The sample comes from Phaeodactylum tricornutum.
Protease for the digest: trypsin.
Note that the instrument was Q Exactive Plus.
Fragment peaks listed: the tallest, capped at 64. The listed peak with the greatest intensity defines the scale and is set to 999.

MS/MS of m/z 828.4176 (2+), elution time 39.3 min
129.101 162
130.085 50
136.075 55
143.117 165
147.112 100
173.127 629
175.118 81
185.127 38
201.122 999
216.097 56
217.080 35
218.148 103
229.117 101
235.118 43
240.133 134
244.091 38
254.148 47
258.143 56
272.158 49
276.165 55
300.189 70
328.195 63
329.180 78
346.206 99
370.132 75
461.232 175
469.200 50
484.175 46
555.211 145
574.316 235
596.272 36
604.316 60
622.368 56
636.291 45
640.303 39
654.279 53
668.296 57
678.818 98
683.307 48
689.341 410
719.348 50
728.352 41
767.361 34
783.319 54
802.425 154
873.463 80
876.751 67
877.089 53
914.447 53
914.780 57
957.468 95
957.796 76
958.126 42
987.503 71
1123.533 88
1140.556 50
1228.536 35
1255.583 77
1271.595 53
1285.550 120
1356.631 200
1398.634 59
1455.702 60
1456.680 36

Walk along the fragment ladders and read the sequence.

A precursor at m/z 828.4176 with charge 2+ means a neutral mass of 1654.821 Da.

The y series goes from the C-terminus, and its starting value is water plus a proton (19.018):
y1 147.112: +128.094 = K
y2 218.148: +71.036 = A
y3 346.206: +128.058 = Q
y4 461.232: +115.026 = D
y5 574.316: +113.084 = L/I
y6 689.341: +115.025 = D
y7 802.425: +113.084 = L/I
y8 873.463: +71.038 = A
y9 987.503: +114.040 = N
y10 1140.556: +153.053 = H(+15.99)
y11 1255.583: +115.027 = D
y12 1356.631: +101.048 = T
y13 1455.702: +99.071 = V
Step from the final y ion to the whole peptide (MH+): 200.13 = tentatively L/I + S, or T + V, order unknown

Here is the b series, read from the N-terminus and starting from a proton (1.007):
b2 201.122: +200.115 = tentatively L/I + S, or T + V, order unknown
b3 300.189: +99.067 = V

Sequence with mass gaps: [200.115]VTDH[Oxidation]NALDLDQAK. Leu and Ile weigh the same, so both are written L.

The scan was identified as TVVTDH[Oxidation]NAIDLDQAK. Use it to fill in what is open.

The gap of 200.115 is TV, calculated 200.116.
Its calculated mass is 1654.816 Da, and the precursor gives 1654.821.

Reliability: strong, 90%
Identified fragments:
201.12 b2
173.13 a2
689.34 y6
574.32 y5
1356.63 y12
461.23 y4
129.10 y1-H2O
802.43 y7
218.15 y2
229.12 int. ID
147.11 y1
346.21 y3
678.82 y12 2+
1123.53 y10-NH3
873.46 y8
329.18 y3-NH3
1255.58 y11
370.13 int. TDH[Oxidation]
987.50 y9
300.19 b3
328.20 y3-H2O
1455.70 y13
216.10 int. DQ-CO
469.20 int. VTDH[Oxidation]
1140.56 y10
719.35 y13-H2O 2+
130.09 y1-NH3
484.18 int. TDH[Oxidation]N
728.35 y13 2+
244.09 int. DQ
185.13 int. AI
217.08 int. TD